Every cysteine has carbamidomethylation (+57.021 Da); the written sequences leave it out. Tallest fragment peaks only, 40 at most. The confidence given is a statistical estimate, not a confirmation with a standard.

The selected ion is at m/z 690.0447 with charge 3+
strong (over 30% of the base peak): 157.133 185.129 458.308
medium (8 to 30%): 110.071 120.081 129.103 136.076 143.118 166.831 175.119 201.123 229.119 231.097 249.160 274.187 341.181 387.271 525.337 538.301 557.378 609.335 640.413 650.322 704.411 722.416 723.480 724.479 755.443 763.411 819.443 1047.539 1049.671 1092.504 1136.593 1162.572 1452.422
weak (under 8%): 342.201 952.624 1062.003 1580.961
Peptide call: ALSSLIHALDDLDM(ox)VAIVR [0.99]
Modifications: oxidation on M14; Molecular formula: C90H154N24O29S; Error: +4.3 ppm; Matched intensity: 64%; Taxon: Homo sapiens; Observed mass: 2067.112 Da
Interpreted peaks: H immonium at 110.071, a2 at 157.133, y1 at 175.119, b2 at 185.129, internal-LS at 201.123, internal-LD at 229.119, y2 at 274.187, b4-H2O at 341.181, y3 at 387.271, y4 at 458.308, y5 at 557.378, y6-CH4SO at 640.413, y6 at 704.411, b7 at 722.416, y7-CH4SO at 755.443, y7 at 819.443, b11 at 1136.593, y10 at 1162.572

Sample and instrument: The material is from Homo sapiens. Method used for fragmentation: HCD.